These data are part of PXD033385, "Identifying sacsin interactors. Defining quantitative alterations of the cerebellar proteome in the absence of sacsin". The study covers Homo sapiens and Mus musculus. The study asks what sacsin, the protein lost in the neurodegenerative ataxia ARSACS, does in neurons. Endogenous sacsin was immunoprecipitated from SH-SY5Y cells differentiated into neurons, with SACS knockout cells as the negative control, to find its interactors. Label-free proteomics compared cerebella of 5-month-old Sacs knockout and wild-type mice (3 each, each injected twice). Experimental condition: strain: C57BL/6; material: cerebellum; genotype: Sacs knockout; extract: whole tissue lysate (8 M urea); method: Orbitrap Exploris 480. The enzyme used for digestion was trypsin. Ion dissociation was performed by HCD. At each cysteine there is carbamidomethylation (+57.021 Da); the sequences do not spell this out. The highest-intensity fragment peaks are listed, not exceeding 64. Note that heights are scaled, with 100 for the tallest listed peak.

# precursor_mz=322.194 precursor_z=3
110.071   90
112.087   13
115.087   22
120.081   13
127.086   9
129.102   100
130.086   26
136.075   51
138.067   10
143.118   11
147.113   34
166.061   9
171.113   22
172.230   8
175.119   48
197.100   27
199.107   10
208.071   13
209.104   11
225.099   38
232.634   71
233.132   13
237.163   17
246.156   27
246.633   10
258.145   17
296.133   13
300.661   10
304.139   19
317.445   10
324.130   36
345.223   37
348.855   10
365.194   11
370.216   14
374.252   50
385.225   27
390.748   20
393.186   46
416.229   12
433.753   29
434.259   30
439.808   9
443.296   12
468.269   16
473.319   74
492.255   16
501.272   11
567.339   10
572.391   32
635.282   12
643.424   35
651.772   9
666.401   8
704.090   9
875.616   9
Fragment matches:
- 129.10: y1-H2O
- 110.07: imm H
- 473.32: y4
- 374.25: y3
- 393.19: b4
- 643.42: y6
- 147.11: y1
- 572.39: y5
- 434.26: y8(2+)
- 197.10: b4(2+)
- 130.09: y1-NH3
- 390.75: y7(2+)
- 304.14: b3-H2O
- 237.16: y4(2+)
- 492.26: b5
- 112.09: imm R-NH3
- 296.13: int SHA
- 365.19: a4
- 246.63: b5(2+)
Top hit: PSHAVVARK - confident
Mods: none
Elemental formula: C42H73N15O11
Protein match: Serotransferrin (Tf, Q921I1)
Protein positions: 266-274
Species: Mus musculus
Peptide ends: one end was not made by the enzyme